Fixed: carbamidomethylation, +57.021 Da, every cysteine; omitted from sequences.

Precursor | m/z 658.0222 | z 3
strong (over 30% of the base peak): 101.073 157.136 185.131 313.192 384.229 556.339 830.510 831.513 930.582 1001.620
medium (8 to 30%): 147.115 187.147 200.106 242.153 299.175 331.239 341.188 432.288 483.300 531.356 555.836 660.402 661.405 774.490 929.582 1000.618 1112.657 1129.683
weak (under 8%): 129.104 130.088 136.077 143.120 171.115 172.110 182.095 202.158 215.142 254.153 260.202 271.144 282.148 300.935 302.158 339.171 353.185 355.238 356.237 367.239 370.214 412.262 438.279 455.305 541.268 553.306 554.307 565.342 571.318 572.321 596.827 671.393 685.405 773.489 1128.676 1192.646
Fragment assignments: 147.115 [y_1]; 1192.646 [y_11]; 596.827 [y_11++]; 215.142 [b_2]; 129.104 [y_1-H2O]; 130.088 [y_1-NH3]; 187.147 [a_2]; 101.073 [imm. Q]; 136.077 [imm. Y]
Candidate sequences: {"TIMGLYTPDQGEVLIHGK": "tentative, 60%"}
Apparently also in the isolation window: ALQAVGLEVTAIK (2+, m/z 656.91): 185.131 [b_2]; 260.202 [y_2]; 313.192 [b_3]; 331.239 [y_3]; 384.229 [b_4]; 432.288 [y_4]; 483.300 [b_5]; 531.356 [y_5]; 660.402 [y_6]; 773.489 [y_7]; 830.510 [y_8]; 929.582 [y_9]; 1000.618 [y_10]; 1128.676 [y_11]

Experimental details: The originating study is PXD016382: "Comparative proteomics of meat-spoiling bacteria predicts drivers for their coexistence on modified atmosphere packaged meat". Recorded for this sample: material: bacterial cells; medium: meat simulation medium; time: exponential growth phase. The proteins were cleaved with trypsin. Precursors were fragmented using HCD; instrument: Q Exactive HF-X.